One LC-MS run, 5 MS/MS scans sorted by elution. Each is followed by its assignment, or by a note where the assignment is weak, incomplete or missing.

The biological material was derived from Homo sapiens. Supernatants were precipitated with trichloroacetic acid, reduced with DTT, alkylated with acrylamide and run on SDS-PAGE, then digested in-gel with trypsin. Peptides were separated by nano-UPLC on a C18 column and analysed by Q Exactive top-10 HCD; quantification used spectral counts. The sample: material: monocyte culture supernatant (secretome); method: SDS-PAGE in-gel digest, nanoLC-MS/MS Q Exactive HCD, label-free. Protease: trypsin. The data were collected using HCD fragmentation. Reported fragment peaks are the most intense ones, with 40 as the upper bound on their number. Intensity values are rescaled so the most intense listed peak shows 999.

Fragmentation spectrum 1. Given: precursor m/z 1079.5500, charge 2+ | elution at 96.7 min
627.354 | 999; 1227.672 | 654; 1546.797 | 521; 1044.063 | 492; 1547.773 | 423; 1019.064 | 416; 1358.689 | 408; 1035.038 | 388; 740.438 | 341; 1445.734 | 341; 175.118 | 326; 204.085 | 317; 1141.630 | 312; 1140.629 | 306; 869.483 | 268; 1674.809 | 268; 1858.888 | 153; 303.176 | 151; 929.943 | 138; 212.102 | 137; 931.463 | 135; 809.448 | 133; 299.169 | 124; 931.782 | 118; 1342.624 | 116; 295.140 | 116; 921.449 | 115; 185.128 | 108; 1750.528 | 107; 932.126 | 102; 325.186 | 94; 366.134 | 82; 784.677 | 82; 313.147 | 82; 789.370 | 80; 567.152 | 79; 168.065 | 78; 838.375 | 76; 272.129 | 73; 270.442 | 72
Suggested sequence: ALNPSQTSMSGTLELPNIGAR isolated at M+1
Confidence: 0.80
Next best: ALNPSQ(+0.98)TSMSGTLELPNIGAR, probability 0.10
What each peak is, assuming the first:
627.354 | 999 = y6; 1227.672 | 654 = y12; 1546.797 | 521 = ?; 1044.063 | 492 = ?; 1547.773 | 423 = ?; 1019.064 | 416 = ?; 1358.689 | 408 = ?; 1035.038 | 388 = ?; 740.438 | 341 = y7; 1445.734 | 341 = y14; 175.118 | 326 = y1; 204.085 | 317 = ?; 1141.630 | 312 = y11 iso1; 1140.629 | 306 = y11; 869.483 | 268 = y8; 1674.809 | 268 = ?; 1858.888 | 153 = ?; 303.176 | 151 = y3; 929.943 | 138 = ?; 212.102 | 137 = internal-NP; 931.463 | 135 = ?; 809.448 | 133 = ?; 299.169 | 124 = b3; 931.782 | 118 = ?; 1342.624 | 116 = ?; 295.140 | 116 = internal-PSQ-18; 921.449 | 115 = y18-17^2+; 185.128 | 108 = b2; 1750.528 | 107 = ?; 932.126 | 102 = ?; 325.186 | 94 = internal-LNP; 366.134 | 82 = ?; 784.677 | 82 = ?; 313.147 | 82 = internal-PSQ; 789.370 | 80 = ?; 567.152 | 79 = ?; 168.065 | 78 = ?; 838.375 | 76 = ?; 272.129 | 73 = ?; 270.442 | 72 = ?

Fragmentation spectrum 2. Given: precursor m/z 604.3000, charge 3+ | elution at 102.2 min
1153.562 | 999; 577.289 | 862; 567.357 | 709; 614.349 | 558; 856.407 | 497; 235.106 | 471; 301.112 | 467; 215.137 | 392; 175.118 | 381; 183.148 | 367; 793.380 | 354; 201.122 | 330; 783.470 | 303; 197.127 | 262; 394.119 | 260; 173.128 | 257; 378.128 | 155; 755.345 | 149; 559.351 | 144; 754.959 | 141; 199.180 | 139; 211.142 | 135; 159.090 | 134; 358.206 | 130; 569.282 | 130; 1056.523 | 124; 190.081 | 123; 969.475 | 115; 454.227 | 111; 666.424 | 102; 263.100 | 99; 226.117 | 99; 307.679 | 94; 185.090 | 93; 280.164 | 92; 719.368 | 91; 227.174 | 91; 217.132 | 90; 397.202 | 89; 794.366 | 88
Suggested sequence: N(+0.98)GQFPIPSITWEHAGR
Confidence: 0.80
Next best: NGQ(+0.98)FPIPSITWEHAGR, probability 0.10
Positional isomers that this scan does not fully resolve.
What each peak is, assuming the first:
1153.562 | 999 = y10; 577.289 | 862 = y10^2+; 567.357 | 709 = ?; 614.349 | 558 = ?; 856.407 | 497 = y7; 235.106 | 471 = ?; 301.112 | 467 = b3; 215.137 | 392 = ?; 175.118 | 381 = y1; 183.148 | 367 = ?; 793.380 | 354 = ?; 201.122 | 330 = ?; 783.470 | 303 = ?; 197.127 | 262 = ?; 394.119 | 260 = ?; 173.128 | 257 = ?; 378.128 | 155 = ?; 755.345 | 149 = y6; 559.351 | 144 = ?; 754.959 | 141 = ?; 199.180 | 139 = ?; 211.142 | 135 = ?; 159.090 | 134 = W immonium; 358.206 | 130 = ?; 569.282 | 130 = y5; 1056.523 | 124 = b10; 190.081 | 123 = ?; 969.475 | 115 = y8; 454.227 | 111 = ?; 666.424 | 102 = ?; 263.100 | 99 = ?; 226.117 | 99 = ?; 307.679 | 94 = ?; 185.090 | 93 = ?; 280.164 | 92 = ?; 719.368 | 91 = ?; 227.174 | 91 = ?; 217.132 | 90 = ?; 397.202 | 89 = ?; 794.366 | 88 = ?

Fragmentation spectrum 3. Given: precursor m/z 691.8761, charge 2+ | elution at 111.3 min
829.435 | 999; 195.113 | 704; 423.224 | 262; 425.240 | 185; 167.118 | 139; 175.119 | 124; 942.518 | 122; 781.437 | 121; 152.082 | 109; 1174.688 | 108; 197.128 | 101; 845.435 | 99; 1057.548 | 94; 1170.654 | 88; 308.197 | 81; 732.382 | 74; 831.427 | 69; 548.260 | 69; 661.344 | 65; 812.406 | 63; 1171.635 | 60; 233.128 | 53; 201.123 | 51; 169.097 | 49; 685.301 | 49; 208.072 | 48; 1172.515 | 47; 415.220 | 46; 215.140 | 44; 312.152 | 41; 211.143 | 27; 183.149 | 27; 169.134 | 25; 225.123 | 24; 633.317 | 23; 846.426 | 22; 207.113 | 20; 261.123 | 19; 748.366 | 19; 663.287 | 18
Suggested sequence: (+42.01)-IGLDLPALNMQR
Confidence: 0.99
What each peak is:
829.435 | 999 = y7; 195.113 | 704 = b2-18; 423.224 | 262 = b4-18; 425.240 | 185 = ?; 167.118 | 139 = ?; 175.119 | 124 = y1; 942.518 | 122 = y8; 781.437 | 121 = ?; 152.082 | 109 = ?; 1174.688 | 108 = ?; 197.128 | 101 = ?; 845.435 | 99 = ?; 1057.548 | 94 = y9; 1170.654 | 88 = ?; 308.197 | 81 = b3-18; 732.382 | 74 = y6; 831.427 | 69 = ?; 548.260 | 69 = y4; 661.344 | 65 = y5; 812.406 | 63 = y7-17; 1171.635 | 60 = ?; 233.128 | 53 = ?; 201.123 | 51 = ?; 169.097 | 49 = internal-PA; 685.301 | 49 = ?; 208.072 | 48 = ?; 1172.515 | 47 = ?; 415.220 | 46 = y7^2+; 215.140 | 44 = ?; 312.152 | 41 = ?; 211.143 | 27 = internal-LP; 183.149 | 27 = internal-LP-28; 169.134 | 25 = ?; 225.123 | 24 = ?; 633.317 | 23 = ?; 846.426 | 22 = ?; 207.113 | 20 = ?; 261.123 | 19 = ?; 748.366 | 19 = ?; 663.287 | 18 = ?

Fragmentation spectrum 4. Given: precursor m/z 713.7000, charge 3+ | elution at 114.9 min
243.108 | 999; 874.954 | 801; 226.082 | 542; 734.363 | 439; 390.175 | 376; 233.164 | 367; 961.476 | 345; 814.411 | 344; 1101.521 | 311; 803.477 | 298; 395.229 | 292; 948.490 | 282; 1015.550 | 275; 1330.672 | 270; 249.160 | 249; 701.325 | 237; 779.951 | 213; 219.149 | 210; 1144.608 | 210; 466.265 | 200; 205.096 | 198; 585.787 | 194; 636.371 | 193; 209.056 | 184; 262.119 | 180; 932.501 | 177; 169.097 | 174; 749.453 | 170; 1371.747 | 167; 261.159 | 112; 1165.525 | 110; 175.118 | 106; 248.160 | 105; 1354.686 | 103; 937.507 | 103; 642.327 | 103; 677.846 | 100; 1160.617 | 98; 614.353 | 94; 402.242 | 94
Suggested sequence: NQFPALHWEHELGLAFTK isolated at M+1
Confidence: 0.90
What each peak is:
243.108 | 999 = b2; 874.954 | 801 = y15^2+; 226.082 | 542 = b2-17; 734.363 | 439 = y12^2+; 390.175 | 376 = b3; 233.164 | 367 = ?; 961.476 | 345 = ?; 814.411 | 344 = ?; 1101.521 | 311 = ?; 803.477 | 298 = ?; 395.229 | 292 = y3; 948.490 | 282 = y16^2+; 1015.550 | 275 = y9; 1330.672 | 270 = y11; 249.160 | 249 = ?; 701.325 | 237 = ?; 779.951 | 213 = ?; 219.149 | 210 = ?; 1144.608 | 210 = y10; 466.265 | 200 = y4; 205.096 | 198 = ?; 585.787 | 194 = ?; 636.371 | 193 = y6; 209.056 | 184 = ?; 262.119 | 180 = ?; 932.501 | 177 = ?; 169.097 | 174 = internal-PA; 749.453 | 170 = y7; 1371.747 | 167 = ?; 261.159 | 112 = ?; 1165.525 | 110 = ?; 175.118 | 106 = ?; 248.160 | 105 = y2; 1354.686 | 103 = ?; 937.507 | 103 = ?; 642.327 | 103 = ?; 677.846 | 100 = ?; 1160.617 | 98 = ?; 614.353 | 94 = ?; 402.242 | 94 = ?

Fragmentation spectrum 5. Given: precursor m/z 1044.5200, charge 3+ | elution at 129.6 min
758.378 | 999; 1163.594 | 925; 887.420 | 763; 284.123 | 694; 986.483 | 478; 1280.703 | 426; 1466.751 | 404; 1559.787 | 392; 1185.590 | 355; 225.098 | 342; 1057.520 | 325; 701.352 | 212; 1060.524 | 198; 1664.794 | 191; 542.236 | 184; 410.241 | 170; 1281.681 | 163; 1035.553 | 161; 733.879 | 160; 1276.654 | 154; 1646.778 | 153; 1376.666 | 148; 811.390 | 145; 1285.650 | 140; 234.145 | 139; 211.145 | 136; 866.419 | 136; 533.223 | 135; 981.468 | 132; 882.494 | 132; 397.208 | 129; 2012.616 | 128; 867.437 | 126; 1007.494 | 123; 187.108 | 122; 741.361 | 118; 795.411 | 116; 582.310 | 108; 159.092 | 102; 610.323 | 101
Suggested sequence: DVVFNYLHATAFQ(+0.98)GTPLAQAVEGPSENVR
Confidence: 0.35
Next best: DVVFN(+0.98)YLHATAFQGTPLAQAVEGPSENVR, probability 0.35; DVVFNYLHATAFQGTPLAQAVEGPSENVR isolated at M+1, probability 0.20
What each peak is, assuming the first:
758.378 | 999 = y7; 1163.594 | 925 = ?; 887.420 | 763 = y8; 284.123 | 694 = internal-EGP; 986.483 | 478 = y9; 1280.703 | 426 = ?; 1466.751 | 404 = y14; 1559.787 | 392 = ?; 1185.590 | 355 = y11; 225.098 | 342 = ?; 1057.520 | 325 = y10; 701.352 | 212 = y6; 1060.524 | 198 = ?; 1664.794 | 191 = ?; 542.236 | 184 = ?; 410.241 | 170 = ?; 1281.681 | 163 = ?; 1035.553 | 161 = ?; 733.879 | 160 = y14^2+; 1276.654 | 154 = ?; 1646.778 | 153 = ?; 1376.666 | 148 = ?; 811.390 | 145 = ?; 1285.650 | 140 = ?; 234.145 | 139 = ?; 211.145 | 136 = ?; 866.419 | 136 = ?; 533.223 | 135 = ?; 981.468 | 132 = ?; 882.494 | 132 = ?; 397.208 | 129 = ?; 2012.616 | 128 = ?; 867.437 | 126 = ?; 1007.494 | 123 = ?; 187.108 | 122 = a2; 741.361 | 118 = ?; 795.411 | 116 = ?; 582.310 | 108 = ?; 159.092 | 102 = ?; 610.323 | 101 = ?